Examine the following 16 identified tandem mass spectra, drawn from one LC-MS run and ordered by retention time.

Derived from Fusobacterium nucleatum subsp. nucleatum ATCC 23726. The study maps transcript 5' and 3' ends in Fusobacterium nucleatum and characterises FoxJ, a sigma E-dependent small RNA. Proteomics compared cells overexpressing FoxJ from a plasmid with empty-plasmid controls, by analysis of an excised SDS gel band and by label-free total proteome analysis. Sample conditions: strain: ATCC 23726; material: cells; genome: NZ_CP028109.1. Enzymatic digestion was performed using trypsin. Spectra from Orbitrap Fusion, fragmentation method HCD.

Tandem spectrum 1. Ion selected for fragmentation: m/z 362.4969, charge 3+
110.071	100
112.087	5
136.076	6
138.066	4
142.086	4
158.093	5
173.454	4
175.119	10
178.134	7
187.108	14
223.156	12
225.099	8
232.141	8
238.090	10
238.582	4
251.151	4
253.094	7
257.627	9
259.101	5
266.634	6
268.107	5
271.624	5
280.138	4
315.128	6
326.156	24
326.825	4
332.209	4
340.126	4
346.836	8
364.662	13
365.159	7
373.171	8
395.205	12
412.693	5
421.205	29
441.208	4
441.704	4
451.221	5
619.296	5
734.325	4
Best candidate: DVHDSHYGR (high, 99%)
Formula: C45H64N16O16 | Bonds covered: 6 of 8 | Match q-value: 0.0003
Explained peaks:
imm H 110.071
a2 187.108
y3 395.205
y1 175.119
internal SH 225.099
y2 232.141
internal HD 253.094
imm Y 136.076
y4^2+ 266.634
imm R-17 112.087
y1-17 158.093
y5 619.296
y6 734.325
internal HDS 340.126

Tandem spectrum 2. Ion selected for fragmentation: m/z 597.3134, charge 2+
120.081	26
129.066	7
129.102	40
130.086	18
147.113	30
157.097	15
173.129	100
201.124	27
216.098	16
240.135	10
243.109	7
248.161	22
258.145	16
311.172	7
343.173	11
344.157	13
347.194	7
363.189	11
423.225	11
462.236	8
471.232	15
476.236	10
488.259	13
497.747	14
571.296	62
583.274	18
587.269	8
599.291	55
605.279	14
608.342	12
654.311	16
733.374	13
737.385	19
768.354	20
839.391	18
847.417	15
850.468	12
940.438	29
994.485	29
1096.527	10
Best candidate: TNQIEGKFEK (high, 99%)
Formula: C52H84N14O18 | Bonds covered: 6 of 9 | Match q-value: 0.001
Explained peaks:
y1-18 129.102
y1 147.113
imm F 120.081
y6 737.385
y1-17 130.086
b2 216.098
y2-18 258.145
b3 344.157
y7 850.468
y5 608.342
y3 423.225
internal EGKF 462.236
Probable co-eluting peptide: VGVTANAGYDTK/2 at m/z 598.30, with b2 157.097, y2 248.161, y3 363.189, y5 583.274, y6 654.311, y7 768.354, y8 839.391, y9 940.438, y11 1096.527

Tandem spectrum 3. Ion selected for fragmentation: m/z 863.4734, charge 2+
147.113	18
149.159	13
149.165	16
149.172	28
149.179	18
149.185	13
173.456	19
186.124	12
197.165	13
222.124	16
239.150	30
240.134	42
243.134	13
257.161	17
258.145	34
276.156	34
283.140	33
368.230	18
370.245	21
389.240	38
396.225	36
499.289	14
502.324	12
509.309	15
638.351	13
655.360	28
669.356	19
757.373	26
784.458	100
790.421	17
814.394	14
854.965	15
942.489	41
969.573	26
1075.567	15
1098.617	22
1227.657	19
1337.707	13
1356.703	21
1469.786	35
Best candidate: KQLEEEGKPANIIEK (high, 99%)
Formula: C75H128N20O26 | Bonds covered: 11 of 14 | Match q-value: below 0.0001
Explained peaks:
y7 784.458
b2-17 240.134
b8 942.489
y3 389.240
internal PANI 396.225
y13 1469.786
y2 276.156
y2-18 258.145
internal PAN 283.140
b2-18 239.150
y9 969.573
b6 757.373
y10 1098.617
b3 370.245
y12 1356.703
y11 1227.657
b12^2+ 669.356
y1 147.113
b2 257.161
b14^2+ 790.421
precursor-17^2+ 854.965
internal PANII 509.309
b4 499.289
b7 814.394
b12 1337.707
internal LE 243.134
internal PANIIE 638.351
y4 502.324
internal GK 186.124

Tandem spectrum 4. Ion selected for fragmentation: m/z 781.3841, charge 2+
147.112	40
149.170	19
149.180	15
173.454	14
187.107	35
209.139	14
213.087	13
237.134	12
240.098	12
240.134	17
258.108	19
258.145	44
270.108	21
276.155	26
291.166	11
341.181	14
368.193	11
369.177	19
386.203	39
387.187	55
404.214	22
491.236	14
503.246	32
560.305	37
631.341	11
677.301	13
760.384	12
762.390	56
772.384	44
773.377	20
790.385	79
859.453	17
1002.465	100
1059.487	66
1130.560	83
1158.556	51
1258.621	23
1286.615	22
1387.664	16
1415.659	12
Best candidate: GNYREGLPDGVQEK (high, 99%)
Formula: C66H104N20O24 | Bonds covered: 8 of 13 | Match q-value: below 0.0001
Explained peaks:
b9 1002.465
a11 1130.560
b7 790.385
b10 1059.487
a7 762.390
y3-17 387.187
b11 1158.556
y7 772.384
y2-18 258.145
y1 147.112
y3-18 386.203
y5 560.305
y2 276.155
a12 1258.621
y3 404.214
b12 1286.615
internal PDG 270.108
internal PDGV 369.177
internal QE 258.108
a13 1387.664
b4 491.236
b6 677.301
internal PD 213.087
b13 1415.659
internal QE-18 240.098

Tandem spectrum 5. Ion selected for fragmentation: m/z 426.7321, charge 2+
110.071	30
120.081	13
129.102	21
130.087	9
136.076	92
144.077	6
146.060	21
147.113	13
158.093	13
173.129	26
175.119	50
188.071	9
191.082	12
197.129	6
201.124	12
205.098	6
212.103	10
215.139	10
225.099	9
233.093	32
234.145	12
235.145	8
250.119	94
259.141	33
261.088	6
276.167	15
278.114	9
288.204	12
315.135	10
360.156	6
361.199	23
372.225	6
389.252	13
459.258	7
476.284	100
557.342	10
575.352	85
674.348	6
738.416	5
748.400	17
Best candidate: NYVSLTR (high, 99%)
Formula: C37H61N11O12 | Bonds covered: 6 of 6 | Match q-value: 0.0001
Explained peaks:
y4 476.284
a2 250.119
imm Y 136.076
y5 575.352
y1 175.119
y2-17 259.141
internal SL-28 173.129
y6-17^2+ 361.199
y2 276.167
y1-17 158.093
y3 389.252
internal SL 201.124
y5-18 557.342
internal LT 215.139
b2 278.114
y4-17 459.258
y3-17 372.225
b2-17 261.088
b3-17 360.156
internal LT-18 197.129
y6 738.416

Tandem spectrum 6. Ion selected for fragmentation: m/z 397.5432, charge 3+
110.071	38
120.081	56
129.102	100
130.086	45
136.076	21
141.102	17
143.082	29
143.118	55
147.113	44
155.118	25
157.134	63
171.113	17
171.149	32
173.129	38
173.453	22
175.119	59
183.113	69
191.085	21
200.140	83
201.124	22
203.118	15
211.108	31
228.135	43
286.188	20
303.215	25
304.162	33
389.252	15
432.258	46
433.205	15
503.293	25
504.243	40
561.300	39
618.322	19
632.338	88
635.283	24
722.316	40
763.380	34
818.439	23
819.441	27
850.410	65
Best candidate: LNLSMAEERK (fairly high, 90%)
Formula: C49H87N15O17S | Bonds covered: 8 of 9 | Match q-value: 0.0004
Explained peaks:
y1-18 129.102
y5 632.338
a2 200.140
y7 850.410
y3 432.258
y1-17 130.086
y1 147.113
b2 228.135
y4 561.300
y6 763.380
b2-17 211.108
y2 303.215
y2-17 286.188

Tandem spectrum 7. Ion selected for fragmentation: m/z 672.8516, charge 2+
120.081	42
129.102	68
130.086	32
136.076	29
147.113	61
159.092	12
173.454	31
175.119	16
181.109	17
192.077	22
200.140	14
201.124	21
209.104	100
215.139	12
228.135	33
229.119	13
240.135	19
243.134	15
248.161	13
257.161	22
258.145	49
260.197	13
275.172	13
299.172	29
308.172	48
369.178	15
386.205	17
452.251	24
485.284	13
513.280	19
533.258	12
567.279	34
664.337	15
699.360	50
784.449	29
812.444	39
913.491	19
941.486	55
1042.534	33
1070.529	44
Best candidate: DRQLWIEEQK (high, 99%)
Formula: C59H93N17O19 | Bonds covered: 6 of 9 | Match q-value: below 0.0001
Explained peaks:
y1-18 129.102
y1 147.113
b7 941.486
b5 699.360
y2-17 258.145
b8 1070.529
b6 812.444
a8 1042.534
y1-17 130.086
a6 784.449
y2-18 257.161
a7 913.491
b4 513.280
y3-18 386.205
precursor-17^2+ 664.337
a4 485.284
y2 275.172
imm W 159.092
y4 533.258

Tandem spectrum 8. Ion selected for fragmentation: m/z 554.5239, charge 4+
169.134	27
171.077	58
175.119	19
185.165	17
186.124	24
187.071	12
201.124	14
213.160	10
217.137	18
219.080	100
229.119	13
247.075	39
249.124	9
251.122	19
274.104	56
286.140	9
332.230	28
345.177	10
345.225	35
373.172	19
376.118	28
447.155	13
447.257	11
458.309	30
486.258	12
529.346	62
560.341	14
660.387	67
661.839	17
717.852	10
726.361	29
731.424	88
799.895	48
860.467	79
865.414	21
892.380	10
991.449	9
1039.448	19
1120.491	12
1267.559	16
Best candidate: SGEVLMFENTRFEDLDGKK (high, 99%)
Formula: C96H151N25O33S | Bonds covered: 9 of 18 | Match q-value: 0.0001
Explained peaks:
b3 274.104
y13^2+ 799.895
y12^2+ 726.361
y3 332.230
y14^2+ 865.414
b4 373.172
y11^2+ 661.839
y5 560.341
b5 486.258
y4 447.257
a4 345.177
y12-17^2+ 717.852
internal GEV 286.140
Probable co-eluting peptide: DMEAMAIGLR/2 at m/z 553.77, with y1 175.119, b2 247.075, y3 345.225, b3 376.118, b4 447.155, y4 458.309, y5 529.346, y6 660.387, y7 731.424, y8 860.467

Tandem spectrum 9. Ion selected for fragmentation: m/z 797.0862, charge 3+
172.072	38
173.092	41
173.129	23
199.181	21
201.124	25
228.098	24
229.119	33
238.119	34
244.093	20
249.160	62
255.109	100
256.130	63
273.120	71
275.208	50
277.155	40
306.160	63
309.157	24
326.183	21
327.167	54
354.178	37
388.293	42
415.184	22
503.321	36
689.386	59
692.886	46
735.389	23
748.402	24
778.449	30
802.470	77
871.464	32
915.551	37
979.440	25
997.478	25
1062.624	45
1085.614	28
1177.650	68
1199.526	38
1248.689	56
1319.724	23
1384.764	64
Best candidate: GNTVYILDEPTTGLHFQDIKK (fairly high, 90%)
Formula: C108H169N27O34 | Bonds covered: 9 of 20 | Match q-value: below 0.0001
Explained peaks:
b3-18 255.109
b3 273.120
y12 1384.764
y2 275.208
y12^2+ 692.886
y3 388.293
b2 172.072
b4-18 354.178
y4 503.321
y15^2+ 871.464
y6 778.449
y9 1085.614
y13-18^2+ 748.402

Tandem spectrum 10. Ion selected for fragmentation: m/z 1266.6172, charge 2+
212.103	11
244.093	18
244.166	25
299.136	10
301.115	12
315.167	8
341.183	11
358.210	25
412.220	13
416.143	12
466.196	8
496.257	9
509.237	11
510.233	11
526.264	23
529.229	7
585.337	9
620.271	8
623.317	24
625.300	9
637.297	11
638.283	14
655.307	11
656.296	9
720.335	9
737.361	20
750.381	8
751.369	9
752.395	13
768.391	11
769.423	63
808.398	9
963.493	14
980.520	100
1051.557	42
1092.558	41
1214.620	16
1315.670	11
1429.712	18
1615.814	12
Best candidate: SLNEGATLMSVNTYAPNPSNINPK (fairly high, 90%)
Formula: C108H174N30O38S | Bonds covered: 11 of 23 | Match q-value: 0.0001
Explained peaks:
y9 980.520
y7 769.423
y10 1051.557
y2 244.166
y3 358.210
internal PNPSNI 623.317
internal PSNIN 526.264
internal NE 244.093
y13 1429.712
y11 1214.620
y9-17 963.493
internal PSNI 412.220
y7-17 752.395
internal NEG 301.115
y15 1615.814
internal PN 212.103
b7-18 655.307
internal PNPSN 510.233
y12 1315.670
b8-18 768.391
y3-17 341.183
internal NPS 299.136
y5 585.337
b7-17 656.296
b3 315.167

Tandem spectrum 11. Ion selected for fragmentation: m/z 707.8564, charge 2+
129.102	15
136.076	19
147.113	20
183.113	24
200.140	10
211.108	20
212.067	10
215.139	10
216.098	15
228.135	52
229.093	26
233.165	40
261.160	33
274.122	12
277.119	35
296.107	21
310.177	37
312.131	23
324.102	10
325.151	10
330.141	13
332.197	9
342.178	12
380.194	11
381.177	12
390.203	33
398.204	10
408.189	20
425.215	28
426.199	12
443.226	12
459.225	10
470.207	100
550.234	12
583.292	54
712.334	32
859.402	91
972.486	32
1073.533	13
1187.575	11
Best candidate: INNTIFEIC[Carbamidomethyl]YK (high, 99%)
Formula: C64H99N15O19S | Bonds covered: 9 of 10 | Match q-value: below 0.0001
Explained peaks:
y3 470.207
y6 859.402
y4 583.292
b2 228.135
internal IF-28 233.165
y2 310.177
internal FE 277.119
internal IFE 390.203
internal IF 261.160
y5 712.334
y7 972.486
b4-18 425.215
internal NN 229.093
internal NNT-18 312.131
internal C[Carbamidomethyl]Y-28 296.107
y1 147.113
b2-17 211.108
imm Y 136.076
y1-18 129.102
internal NT 216.098
y8 1073.533
internal NNT 330.141
b3 342.178
internal FEIC[Carbamidomethyl] 550.234
internal IC[Carbamidomethyl] 274.122
b4-17 426.199
b4 443.226
y9 1187.575
a2 200.140
internal TI 215.139
internal C[Carbamidomethyl]Y 324.102
b3-17 325.151

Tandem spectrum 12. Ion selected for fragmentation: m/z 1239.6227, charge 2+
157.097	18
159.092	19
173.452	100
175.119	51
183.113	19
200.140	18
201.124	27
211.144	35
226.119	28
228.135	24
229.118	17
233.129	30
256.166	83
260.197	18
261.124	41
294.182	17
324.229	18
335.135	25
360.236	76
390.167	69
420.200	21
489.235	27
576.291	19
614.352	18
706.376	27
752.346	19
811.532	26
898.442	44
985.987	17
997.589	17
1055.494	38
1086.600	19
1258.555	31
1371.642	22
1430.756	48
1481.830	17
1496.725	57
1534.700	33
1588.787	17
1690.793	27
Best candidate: GVVLPAGGHGVYINMDEFFDGKR (fairly high, 90%)
Formula: C112H168N30O32S | Bonds covered: 10 of 22 | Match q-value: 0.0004
Explained peaks:
b3 256.166
y3 360.236
y1 175.119
y7 898.442
y19^2+ 1055.494
y12 1534.700
y10 1258.555
internal PAG 226.119
y14 1690.793
y11 1371.642
internal PAGGH 420.200
b2 157.097

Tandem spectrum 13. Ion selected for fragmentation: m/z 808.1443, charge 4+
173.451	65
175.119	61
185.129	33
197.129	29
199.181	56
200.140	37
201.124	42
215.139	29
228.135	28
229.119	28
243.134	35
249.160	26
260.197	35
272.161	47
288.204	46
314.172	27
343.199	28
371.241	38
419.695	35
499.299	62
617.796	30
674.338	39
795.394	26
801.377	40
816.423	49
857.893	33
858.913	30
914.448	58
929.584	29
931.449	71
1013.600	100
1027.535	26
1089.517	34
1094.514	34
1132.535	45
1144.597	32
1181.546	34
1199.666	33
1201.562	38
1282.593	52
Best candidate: SAIALEMIHSYSLVHDDLPALDNDDYRR (fairly high, 90%)
Formula: C140H217N39O47S | Bonds covered: 8 of 27 | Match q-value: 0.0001
Explained peaks:
y1 175.119
b3 272.161
y19^2+ 1132.535
y11^2+ 674.338
y6^2+ 419.695
y14^2+ 857.893
y10^2+ 617.796
b4 343.199

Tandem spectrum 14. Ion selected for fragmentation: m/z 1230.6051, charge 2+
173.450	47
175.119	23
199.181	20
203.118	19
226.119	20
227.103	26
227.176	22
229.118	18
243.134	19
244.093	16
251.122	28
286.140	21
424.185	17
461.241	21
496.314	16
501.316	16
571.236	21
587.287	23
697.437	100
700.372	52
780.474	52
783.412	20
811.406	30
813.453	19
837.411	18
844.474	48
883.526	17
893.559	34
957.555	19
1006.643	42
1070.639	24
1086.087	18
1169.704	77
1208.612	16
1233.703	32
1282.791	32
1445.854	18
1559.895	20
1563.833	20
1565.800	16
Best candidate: FMEEGNENYIYLIM[Oxidation]PVNIRV (fairly high, 90%)
Formula: C111H170N26O33S2 | Bonds covered: 6 of 19 | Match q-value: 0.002
Explained peaks:
y6 697.437
y10-64 1169.704
y7-64 780.474
y7 844.474
y9-64 1006.643
y8-64 893.559
y11-64 1282.791
y10 1233.703
a2 251.122
y9 1070.639
y13-64 1559.895
y8 957.555
y12-64 1445.854
y4 501.316

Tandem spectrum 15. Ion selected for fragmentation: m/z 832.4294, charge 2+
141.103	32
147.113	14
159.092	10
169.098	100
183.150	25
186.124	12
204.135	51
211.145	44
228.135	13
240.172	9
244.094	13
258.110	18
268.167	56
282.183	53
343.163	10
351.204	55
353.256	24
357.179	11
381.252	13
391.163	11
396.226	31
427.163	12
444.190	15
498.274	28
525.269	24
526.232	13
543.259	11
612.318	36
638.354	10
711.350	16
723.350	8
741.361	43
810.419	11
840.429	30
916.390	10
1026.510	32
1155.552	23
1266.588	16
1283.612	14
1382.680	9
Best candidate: IPAVQEWVENFFGK (high, 99%)
Formula: C80H114N18O21 | Bonds covered: 12 of 13 | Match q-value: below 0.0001
Explained peaks:
internal PA 169.098
internal PAV 268.167
y3 351.204
b3 282.183
y2 204.135
b2 211.145
y6 741.361
y5 612.318
internal PA-28 141.103
y8 1026.510
internal PAVQ 396.226
y7 840.429
y4 498.274
a2 183.150
internal PAVQE 525.269
a4 353.256
y9 1155.552
internal QE 258.110
internal PAVQEW 711.350
y10-17 1266.588
internal QEW 444.190
y10 1283.612
y1 147.113
internal VQ 228.135
internal EN 244.094
b4 381.252
y2-18 186.124
internal VQEW 543.259
internal ENF 391.163
internal VQE 357.179
b6 638.354
imm W 159.092
internal VEN 343.163
y11 1382.680
y6-18 723.350

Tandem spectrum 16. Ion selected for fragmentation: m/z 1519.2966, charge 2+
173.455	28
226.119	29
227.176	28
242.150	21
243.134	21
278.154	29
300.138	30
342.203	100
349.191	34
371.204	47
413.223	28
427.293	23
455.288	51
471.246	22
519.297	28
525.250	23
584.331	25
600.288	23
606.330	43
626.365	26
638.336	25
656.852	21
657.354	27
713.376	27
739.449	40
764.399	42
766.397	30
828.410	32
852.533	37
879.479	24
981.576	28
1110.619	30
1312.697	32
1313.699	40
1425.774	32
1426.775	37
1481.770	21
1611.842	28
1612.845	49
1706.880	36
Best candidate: RVDIAALIEEMAIADAGFATTISASGLAMK at M+1 (fairly high, 90%)
Formula: C132H222N34O43S2 | Bonds covered: 14 of 29
Explained peaks:
b15 M+1 1612.845
b3 371.204
y6 606.330
y8 764.399
b7 739.449
b12 M+1 1313.699
b8 852.533
b13 M+1 1426.775
y18-18 1706.880
y3 349.191
b12 1312.697
b13 1425.774
b10 1110.619
y2 278.154
y5 519.297
internal LI 227.176
b15 1611.842
b9 981.576
y15^2+ 713.376
b6 626.365
internal IE 243.134
internal GLA 242.150